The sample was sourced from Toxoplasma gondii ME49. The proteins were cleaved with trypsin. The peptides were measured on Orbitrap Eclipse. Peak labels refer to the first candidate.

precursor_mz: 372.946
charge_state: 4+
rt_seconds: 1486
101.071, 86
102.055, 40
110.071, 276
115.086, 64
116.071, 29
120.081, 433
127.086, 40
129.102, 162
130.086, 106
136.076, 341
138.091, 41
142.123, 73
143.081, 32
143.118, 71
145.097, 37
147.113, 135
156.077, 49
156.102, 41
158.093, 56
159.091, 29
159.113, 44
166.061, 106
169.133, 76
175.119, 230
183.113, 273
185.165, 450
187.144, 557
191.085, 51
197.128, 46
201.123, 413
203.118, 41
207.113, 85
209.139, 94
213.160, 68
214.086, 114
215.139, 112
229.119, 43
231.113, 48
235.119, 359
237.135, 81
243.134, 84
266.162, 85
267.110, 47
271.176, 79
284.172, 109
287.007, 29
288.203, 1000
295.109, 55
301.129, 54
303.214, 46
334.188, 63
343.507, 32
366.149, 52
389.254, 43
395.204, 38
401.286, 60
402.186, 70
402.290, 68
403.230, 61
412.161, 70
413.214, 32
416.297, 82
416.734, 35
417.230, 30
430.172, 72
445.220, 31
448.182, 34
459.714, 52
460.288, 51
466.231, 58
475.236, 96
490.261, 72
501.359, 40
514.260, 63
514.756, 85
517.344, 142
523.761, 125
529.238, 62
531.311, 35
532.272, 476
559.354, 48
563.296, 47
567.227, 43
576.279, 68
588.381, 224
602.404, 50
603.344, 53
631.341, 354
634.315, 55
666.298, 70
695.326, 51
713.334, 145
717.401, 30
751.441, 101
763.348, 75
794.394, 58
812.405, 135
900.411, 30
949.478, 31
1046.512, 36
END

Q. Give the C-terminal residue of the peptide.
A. Lysine [K].

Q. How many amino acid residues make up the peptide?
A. 12 amino acid residues.

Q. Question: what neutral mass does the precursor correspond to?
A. From (m/z − 1.00728) × 4 we get 1487.755 Da.

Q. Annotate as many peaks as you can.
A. a2 at 187.144 | Imm-Y at 136.076 | Imm-H at 110.071 | y1-H2O at 129.102 | y5 at 713.334 | y1 at 147.113 | y6 at 812.405 | y8(2+) at 523.761 | b2 at 215.139 | y2 at 284.172 | y1-NH3 at 130.086 | y7(2+) at 475.236 | y8-H2O(2+) at 514.756 | y3(2+) at 207.113 | y2-H2O at 266.162 | internal PHVHYE at 763.348 | internal HYE at 430.172 | internal HYE-H2O at 412.161 | y4 at 576.279 | internal VPH at 334.188 | internal VHYE at 529.238 | y6-H2O at 794.394 | y7-H2O(2+) at 466.231 | y5-H2O at 695.326 | b2-H2O at 197.128 | internal HYEH at 567.227 | Imm-E at 102.055 | y3-H2O at 395.204 | y8 at 1046.512 | y3 at 413.214

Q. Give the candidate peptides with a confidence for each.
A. {"TIEVPHVHYEHK": "99%"}

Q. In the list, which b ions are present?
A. b2.